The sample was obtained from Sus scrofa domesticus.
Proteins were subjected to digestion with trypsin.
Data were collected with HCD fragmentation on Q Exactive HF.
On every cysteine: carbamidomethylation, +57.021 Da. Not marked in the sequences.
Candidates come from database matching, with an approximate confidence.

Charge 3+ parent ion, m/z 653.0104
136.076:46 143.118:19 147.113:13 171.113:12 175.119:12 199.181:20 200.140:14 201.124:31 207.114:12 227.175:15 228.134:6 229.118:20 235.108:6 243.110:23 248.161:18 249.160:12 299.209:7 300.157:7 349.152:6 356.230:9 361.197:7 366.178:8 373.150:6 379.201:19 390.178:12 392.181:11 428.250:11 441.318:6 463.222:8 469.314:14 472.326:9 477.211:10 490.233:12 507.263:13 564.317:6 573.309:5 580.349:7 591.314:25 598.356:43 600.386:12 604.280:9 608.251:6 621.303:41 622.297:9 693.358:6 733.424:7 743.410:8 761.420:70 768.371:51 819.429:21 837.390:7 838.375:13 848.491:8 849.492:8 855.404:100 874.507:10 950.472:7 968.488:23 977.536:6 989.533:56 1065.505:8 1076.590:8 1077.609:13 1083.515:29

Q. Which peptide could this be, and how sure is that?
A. GLKGLEYLDLSFNQMTK
Assignment confidence: firm

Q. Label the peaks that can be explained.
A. 136.076 (imm(Y)); 143.118 (a2); 147.113 (y1); 171.113 (b2); 201.124 (int LS); 207.114 (int SF-CO); 229.118 (int LD); 235.108 (int SF); 243.110 (int NQ); 248.161 (y2); 299.209 (b3); 300.157 (int GLE); 349.152 (int SFN); 356.230 (b4); 379.201 (y3); 390.178 (int FNQ); 392.181 (int YLD); 428.250 (int KGLE); 441.318 (a5); 463.222 (int GLEY); 469.314 (b5); 477.211 (int SFNQ); 490.233 (y4-NH3); 507.263 (y4); 580.349 (b6-H2O); 598.356 (b6); 604.280 (y5-NH3); 621.303 (y5); 733.424 (a7); 743.410 (b7-H2O); 761.420 (b7); 768.371 (y6); 837.390 (y7-H2O); 838.375 (y7-NH3); 855.404 (y7); 874.507 (b8); 950.472 (y8-H2O); 968.488 (y8); 989.533 (b9); 1065.505 (y9-H2O); 1083.515 (y9)

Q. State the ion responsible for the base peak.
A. The ion at m/z 855.404 is y7, corresponding to the last 7 residues (SFNQMTK), charge 1+.

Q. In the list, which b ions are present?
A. b2, b3, b4, b5, b6, b7, b8 and b9.